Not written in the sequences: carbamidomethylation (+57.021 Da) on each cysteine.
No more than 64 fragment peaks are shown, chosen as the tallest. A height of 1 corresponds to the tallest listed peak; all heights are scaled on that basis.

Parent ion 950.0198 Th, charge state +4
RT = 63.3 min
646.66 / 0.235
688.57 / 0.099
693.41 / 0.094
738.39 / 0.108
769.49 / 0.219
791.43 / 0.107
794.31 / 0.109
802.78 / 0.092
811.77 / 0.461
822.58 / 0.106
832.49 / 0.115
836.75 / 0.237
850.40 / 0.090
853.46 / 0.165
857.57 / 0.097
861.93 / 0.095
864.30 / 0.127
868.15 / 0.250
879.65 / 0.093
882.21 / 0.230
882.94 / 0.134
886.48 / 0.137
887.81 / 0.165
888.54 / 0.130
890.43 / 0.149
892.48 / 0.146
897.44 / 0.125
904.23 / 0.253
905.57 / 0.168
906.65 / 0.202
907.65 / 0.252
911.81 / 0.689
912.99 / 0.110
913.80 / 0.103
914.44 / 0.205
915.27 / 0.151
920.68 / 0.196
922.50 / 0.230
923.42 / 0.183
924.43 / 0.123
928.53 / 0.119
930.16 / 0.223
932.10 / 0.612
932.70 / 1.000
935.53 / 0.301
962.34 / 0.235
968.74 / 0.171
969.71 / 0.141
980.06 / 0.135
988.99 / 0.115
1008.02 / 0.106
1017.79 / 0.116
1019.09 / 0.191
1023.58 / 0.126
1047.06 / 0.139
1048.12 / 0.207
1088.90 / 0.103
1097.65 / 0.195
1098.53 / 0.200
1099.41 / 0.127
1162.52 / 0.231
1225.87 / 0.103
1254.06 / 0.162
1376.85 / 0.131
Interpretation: VLVTLLHQLNDEVETGLTSLCIGGGQAIAAVVSKYK, 0.90
Modifications: only the fixed ones | Theoretical neutral mass: 3796.0445 Da | Precursor error: +1.5 ppm | Intensity explained: 17% | Order not shown by the fragments: V1-L9, N10-E12, V13-E14, G16-L17, S19-L20, C21-A29, A30-K36
Fragment matches:
794.31 → y7
811.77 → y16++
911.81 → y18++
962.34 → y19++
1047.06 → y21++
1097.65 → y22++
1017.79 → b9
688.57 → b12++

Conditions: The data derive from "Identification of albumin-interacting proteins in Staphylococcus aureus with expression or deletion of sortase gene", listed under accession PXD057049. The sample comes from Staphylococcus aureus. Recorded for this sample: genotype: wild type; treatment: albumin bait; extract: albumin pull-down. The sample was digested using trypsin. The fragmentation method was CID, and the measurements were made on LTQ Orbitrap Elite. Fragment masses are of low resolution, good to about 0.5 m/z.